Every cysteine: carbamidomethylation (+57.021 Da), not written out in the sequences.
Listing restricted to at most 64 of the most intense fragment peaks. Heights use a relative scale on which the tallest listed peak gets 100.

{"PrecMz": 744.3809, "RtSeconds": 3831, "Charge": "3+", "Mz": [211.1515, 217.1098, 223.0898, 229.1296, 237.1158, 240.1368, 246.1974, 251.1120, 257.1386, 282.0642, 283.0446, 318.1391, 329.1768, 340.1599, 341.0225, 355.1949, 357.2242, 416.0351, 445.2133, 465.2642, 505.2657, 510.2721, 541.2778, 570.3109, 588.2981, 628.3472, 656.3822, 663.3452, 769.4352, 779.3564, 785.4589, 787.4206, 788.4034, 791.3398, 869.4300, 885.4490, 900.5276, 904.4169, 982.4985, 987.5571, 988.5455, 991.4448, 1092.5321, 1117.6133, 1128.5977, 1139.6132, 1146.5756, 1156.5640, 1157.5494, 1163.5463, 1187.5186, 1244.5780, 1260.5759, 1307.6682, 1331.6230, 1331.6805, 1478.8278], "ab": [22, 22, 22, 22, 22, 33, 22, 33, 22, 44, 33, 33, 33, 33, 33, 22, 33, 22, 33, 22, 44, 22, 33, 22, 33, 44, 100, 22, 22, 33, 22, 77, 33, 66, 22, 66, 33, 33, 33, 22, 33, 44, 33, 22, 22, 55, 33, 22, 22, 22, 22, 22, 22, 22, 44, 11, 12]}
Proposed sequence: HFSTFGNLSTPAAIMGNPAVAK
Est. probability: 90%
Modifications: none
Formula: C100H155N27O29S
Error: +0.2 ppm
Share of listed intensity explained: 32%
Neutral mass: 2230.121 Da
Peak assignments: y(7) 656.38; y(8) 787.42; b(7) 791.34; y(12) 1139.61; b(13) 1331.62; b(9) 991.44; PAAIMG internal 541.28; b(8) 904.42; GNPA internal 340.16; b(10) 1092.53; a(2) 257.14; y(12)++ 570.31; b(12) 1260.58

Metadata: Material from Oncorhynchus mykiss was analysed. Sample conditions: material: posterior intestinal mucosa; treatment: Yersinia ruckeri biotype 1 (CSF007-82) bath exposure; time: 3 days post exposure; extract: FASP tryptic digest. Enzymatic digestion was performed using trypsin. Instrument used: TripleTOF 5600.